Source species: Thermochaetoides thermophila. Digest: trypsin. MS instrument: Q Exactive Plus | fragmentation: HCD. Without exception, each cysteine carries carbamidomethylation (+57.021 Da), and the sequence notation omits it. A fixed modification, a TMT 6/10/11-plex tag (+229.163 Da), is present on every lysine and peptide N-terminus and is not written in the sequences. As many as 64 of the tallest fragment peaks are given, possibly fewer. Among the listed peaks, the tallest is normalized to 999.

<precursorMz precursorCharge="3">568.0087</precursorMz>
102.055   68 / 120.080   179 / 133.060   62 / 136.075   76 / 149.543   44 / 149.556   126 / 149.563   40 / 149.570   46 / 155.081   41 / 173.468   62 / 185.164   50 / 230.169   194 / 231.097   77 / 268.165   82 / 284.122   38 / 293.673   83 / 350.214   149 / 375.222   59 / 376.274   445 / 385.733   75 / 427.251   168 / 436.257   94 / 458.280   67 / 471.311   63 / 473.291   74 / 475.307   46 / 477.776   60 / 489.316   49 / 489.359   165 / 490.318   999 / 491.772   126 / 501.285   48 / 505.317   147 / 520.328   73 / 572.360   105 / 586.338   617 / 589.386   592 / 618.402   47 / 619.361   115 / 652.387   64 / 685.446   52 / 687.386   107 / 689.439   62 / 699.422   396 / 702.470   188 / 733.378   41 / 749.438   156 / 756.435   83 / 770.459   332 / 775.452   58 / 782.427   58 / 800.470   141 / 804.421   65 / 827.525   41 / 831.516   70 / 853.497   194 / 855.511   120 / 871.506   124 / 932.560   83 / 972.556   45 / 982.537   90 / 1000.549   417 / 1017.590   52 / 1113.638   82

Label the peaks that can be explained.
376.274 = y1 +K; 490.318 = y2 +N; 589.386 = y3 +V; 702.470 = y4 +L; 831.516 = y5 +E; 932.560 = y6 +T; 458.280 = b2 +DL; 586.338 = b3 +Q; 699.422 = b4 +L; 770.459 = b5 +A; 871.506 = b6 +T; 1000.549 = b7 +E; 1113.638 = b8 +L; 473.291 = y2-NH3; 572.360 = y3-NH3; 685.446 = y4-NH3; 853.497 = b6-H2O; 982.537 = b7-H2O; 972.556 = a7; 231.097 = internal TE; 102.055 = imm E; 230.169 = cleaved tag

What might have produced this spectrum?
1) DLQLATELVNK | 99%

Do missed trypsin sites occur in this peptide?
The peptide contains none.

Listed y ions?
y1, y2, y3, y4, y5 and y6.